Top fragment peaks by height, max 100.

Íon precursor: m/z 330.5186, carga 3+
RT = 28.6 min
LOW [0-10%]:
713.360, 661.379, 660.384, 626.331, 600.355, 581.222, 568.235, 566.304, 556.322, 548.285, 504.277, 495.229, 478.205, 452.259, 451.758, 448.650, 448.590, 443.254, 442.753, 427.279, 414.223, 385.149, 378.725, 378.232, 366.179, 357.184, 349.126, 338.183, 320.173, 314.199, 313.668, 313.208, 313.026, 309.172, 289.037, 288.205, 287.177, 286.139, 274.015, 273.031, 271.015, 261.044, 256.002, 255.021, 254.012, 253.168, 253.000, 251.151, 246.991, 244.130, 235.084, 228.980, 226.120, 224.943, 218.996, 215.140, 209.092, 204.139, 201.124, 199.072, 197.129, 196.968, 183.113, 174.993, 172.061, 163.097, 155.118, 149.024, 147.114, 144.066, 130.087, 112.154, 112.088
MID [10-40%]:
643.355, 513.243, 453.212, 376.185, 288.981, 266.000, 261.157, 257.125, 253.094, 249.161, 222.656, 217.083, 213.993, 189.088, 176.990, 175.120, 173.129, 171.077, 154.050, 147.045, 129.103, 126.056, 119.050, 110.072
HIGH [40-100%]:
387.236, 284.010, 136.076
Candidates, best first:
1. SEISELRR (good)
Chemical formula: C40H72N14O15
Monoisotopic mass: 988.5302 Da
Precursor error: +3.8 ppm
Ion assignments:
y1: 175.120
y3^2: 222.656
y4^2: 287.177
y5: 660.384
y6^2: 387.236
y7^2: 451.758
b2: 217.083
y2-H2O: 313.208
y2-NH3: 314.199
y3-NH3: 427.279
y4-NH3: 556.322
y5-NH3: 643.355
y6-H2O^2: 378.232
y6-NH3^2: 378.725
y7-H2O^2: 442.753
b2-H2O: 199.072
a2: 189.088
ISEL internal: 443.254
imm. R-NH3: 112.088

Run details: Organism of origin: Homo sapiens. Peptides were fragmented with HCD.